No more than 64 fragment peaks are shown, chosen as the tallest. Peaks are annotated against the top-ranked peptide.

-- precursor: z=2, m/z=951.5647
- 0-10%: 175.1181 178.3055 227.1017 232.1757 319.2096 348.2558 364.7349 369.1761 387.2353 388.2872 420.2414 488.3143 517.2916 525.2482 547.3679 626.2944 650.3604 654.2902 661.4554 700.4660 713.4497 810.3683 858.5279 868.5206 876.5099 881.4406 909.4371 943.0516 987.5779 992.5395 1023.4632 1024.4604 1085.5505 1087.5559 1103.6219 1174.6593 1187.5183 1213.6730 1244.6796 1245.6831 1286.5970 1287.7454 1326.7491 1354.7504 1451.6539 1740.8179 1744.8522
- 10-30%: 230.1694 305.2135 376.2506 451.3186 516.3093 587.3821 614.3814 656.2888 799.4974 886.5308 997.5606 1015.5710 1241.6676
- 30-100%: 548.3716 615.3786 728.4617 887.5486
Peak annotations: 227.1017 is int. EP; 305.2135 is intact tag; 451.3186 is y(1); 488.3143 is a(2); 516.3093 is b(2); 548.3716 is y(2); 587.3821 is a(3); 615.3786 is b(3); 661.4554 is y(3); 700.4660 is a(4); 728.4617 is b(4); 799.4974 is b(5); 868.5206 is b(6)-H2O; 886.5308 is b(6); 887.5486 is y(5); 943.0516 is precursor-NH3^2; 987.5779 is a(7); 997.5606 is b(7)-H2O; 1015.5710 is b(7); 1103.6219 is y(7); 1174.6593 is y(8); 1213.6730 is a(9); 1241.6676 is b(9); 1287.7454 is y(9); 1326.7491 is a(10); 1354.7504 is b(10)
ID: (tmtpro)-PNVLASEPEIPK(tmtpro), 99%
Modifications: a TMTpro tag on the N-terminus and a TMTpro tag on K12
Molecular formula: C74[13C]14H146N16[15N]4O25
Calculated monoisotopic mass: 1901.1119 Da
Precursor mass error: +1.5 ppm
Matched intensity: 72%
Bond coverage: 9 of 11
From protein: Adenylate kinase 2, mitochondrial (Ak2, Q9WTP6)
Residues: 3-14
Species: Mus musculus
Neutral mass: 1901.115 Da
Residues whose order the peaks leave open: P1-N2, P8-E9

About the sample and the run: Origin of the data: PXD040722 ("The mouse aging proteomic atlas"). Organism of origin: Mus musculus. Conditions of this sample: strain: C57BL/6J; genotype: wild type; mixed in run: ages 6, 15, 24 and 30 months. Cleaved with trypsin. MS used: Orbitrap Fusion Lumos.